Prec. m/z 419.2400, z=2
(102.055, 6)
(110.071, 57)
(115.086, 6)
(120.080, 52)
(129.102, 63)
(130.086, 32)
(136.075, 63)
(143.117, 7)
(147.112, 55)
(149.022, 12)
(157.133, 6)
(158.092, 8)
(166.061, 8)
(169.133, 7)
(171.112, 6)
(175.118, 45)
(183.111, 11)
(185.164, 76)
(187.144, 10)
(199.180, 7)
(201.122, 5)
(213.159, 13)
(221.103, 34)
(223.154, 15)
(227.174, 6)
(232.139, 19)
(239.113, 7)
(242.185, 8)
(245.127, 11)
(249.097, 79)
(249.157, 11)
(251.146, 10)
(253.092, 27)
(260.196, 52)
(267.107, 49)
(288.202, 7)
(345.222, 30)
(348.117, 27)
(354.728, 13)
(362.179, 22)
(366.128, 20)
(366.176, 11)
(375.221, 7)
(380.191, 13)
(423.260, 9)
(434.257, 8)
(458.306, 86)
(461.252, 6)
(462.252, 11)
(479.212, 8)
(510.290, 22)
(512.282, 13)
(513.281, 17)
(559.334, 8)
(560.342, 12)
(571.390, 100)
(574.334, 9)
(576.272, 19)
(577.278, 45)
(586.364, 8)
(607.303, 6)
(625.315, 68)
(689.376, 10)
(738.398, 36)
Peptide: VIDSYLK (0.95); or VLDSYIK (0.05)
These differ only by I and L, which have the same mass.
Molecular formula: C39H64N8O12
Monoisotopic mass: 836.4644 Da
Mass error: +1.3 ppm
Intensity explained: 36%
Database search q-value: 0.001
Protein match: Chemotaxis protein PomA (VC_0892, Q9KTL0)
Species: Vibrio cholerae
Neutral mass: 836.465 Da
Stretches of unproven order: none
Peak labels (best match): 147.112: y(1) | 260.196: y(2) | 423.260: y(3) | 510.290: y(4) | 625.315: y(5) | 738.398: y(6) | 213.159: b(2) | 129.102: y(1)-H2O | 130.086: y(1)-NH3 | 242.185: y(2)-H2O | 607.303: y(5)-H2O | 185.164: a(2) | 348.117: internal-DSY-H2O | 366.128: internal-DSY | 479.212: internal-IDSY | 136.075: Imm-Y

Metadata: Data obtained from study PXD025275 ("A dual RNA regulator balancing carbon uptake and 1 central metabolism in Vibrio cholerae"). The sample was obtained from Vibrio cholerae O1 biovar El Tor str. N16961. Sample conditions: material: cell lysate immunoprecipitate; genotype: wild type with SPA-tagged vcdP over-expression plasmid; treatment: anti-FLAG pull-down; medium: LB; time: mid-log phase. The proteins had been digested by trypsin. Measured on Q Exactive Plus (HCD).